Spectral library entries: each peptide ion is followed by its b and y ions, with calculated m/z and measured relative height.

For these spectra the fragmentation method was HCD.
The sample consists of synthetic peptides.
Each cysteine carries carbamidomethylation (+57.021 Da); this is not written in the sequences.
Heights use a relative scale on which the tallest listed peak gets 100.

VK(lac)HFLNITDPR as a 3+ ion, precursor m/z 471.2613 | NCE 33
- 175.119:15 <y1>
- 272.172:100 <y2>
- 292.663:2 <b4²⁺>
- 300.192:2 <b2>
- 387.199:1 <y3>
- 406.227:2 <b6²⁺>
- 437.251:18 <b3>
- 462.769:1 <b7²⁺>
- 488.246:4 <y4>
- 584.319:9 <b4>
- 601.330:2 <y5>
- 697.403:7 <b5>
- 715.373:3 <y6>
- 811.446:10 <b6>
- 924.530:1 <b7>

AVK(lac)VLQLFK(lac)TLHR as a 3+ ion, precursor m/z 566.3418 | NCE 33
- 156.593:2 <y2²⁺>
- 171.113:25 <b2>
- 175.119:51 <y1>
- 312.178:38 <y2>
- 363.716:10 <y5²⁺>
- 371.229:57 <b3>
- 425.262:26 <y3>
- 437.251:12 <y6²⁺>
- 470.297:21 <b4>
- 493.793:14 <y7²⁺>
- 526.310:82 <y4>
- 557.822:11 <y8²⁺>
- 583.381:13 <b5>
- 614.364:38 <y9²⁺>
- 663.898:15 <y10²⁺>
- 711.440:6 <b6>
- 726.426:77 <y5>
- 763.956:20 <y11²⁺>
- 813.490:3 <y12²⁺>
- 824.524:5 <b7>
- 873.494:100 <y6>
- 986.578:78 <y7>
- 1114.637:50 <y8>
- 1227.721:47 <y9>
- 1326.789:6 <y10>

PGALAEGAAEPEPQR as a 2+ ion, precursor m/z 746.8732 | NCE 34
- 155.081:31 <b2>
- 175.119:34 <y1>
- 226.119:100 <b3>
- 303.178:2 <y2>
- 339.203:36 <b4>
- 400.230:34 <y3>
- 410.240:21 <b5>
- 539.282:16 <b6>
- 596.304:4 <b7>
- 626.326:80 <y5>
- 667.341:6 <b8>
- 738.378:10 <b9>
- 755.368:22 <y6>
- 826.405:30 <y7>
- 867.421:6 <b10>
- 897.442:22 <y8>
- 954.464:93 <y9>
- 1083.506:85 <y10>
- 1154.544:89 <y11>
- 1267.628:25 <y12>
- 1338.665:6 <y13>
- 1395.686:14 <y14>

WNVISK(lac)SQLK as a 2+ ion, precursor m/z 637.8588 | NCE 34
- 147.113:10 <y1>
- 260.197:9 <y2>
- 301.130:88 <b2>
- 381.721:1 <y6²⁺>
- 388.255:7 <y3>
- 400.198:27 <b3>
- 438.263:1 <y7²⁺>
- 475.287:34 <y4>
- 513.282:1 <b4>
- 600.314:1 <b5>
- 675.404:21 <y5>
- 762.436:100 <y6>
- 875.520:89 <y7>
- 887.462:1 <b7>
- 974.588:54 <y8>
- 1088.631:31 <y9>
- 1128.605:1 <b9>

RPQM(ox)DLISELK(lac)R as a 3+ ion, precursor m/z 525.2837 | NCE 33
- 175.119:11 <y1>
- 191.614:1 <b3²⁺>
- 244.663:1 <y3²⁺>
- 254.161:12 <b2>
- 265.131:3 <b4²⁺>
- 322.645:13 <b5²⁺>
- 352.701:2 <y5²⁺>
- 375.235:9 <y2>
- 379.187:3 <b6²⁺>
- 382.220:6 <b3>
- 409.243:1 <y6²⁺>
- 435.729:1 <b7²⁺>
- 479.245:1 <b8²⁺>
- 488.319:22 <y3>
- 529.255:3 <b4>
- 617.362:16 <y4>
- 644.282:64 <b5>
- 704.394:100 <y5>
- 709.371:1 <y11²⁺>
- 757.366:49 <b6>
- 817.478:24 <y6>
- 870.450:7 <b7>
- 930.562:1 <y7>
- 1045.589:1 <y8>
- 1086.525:1 <b9>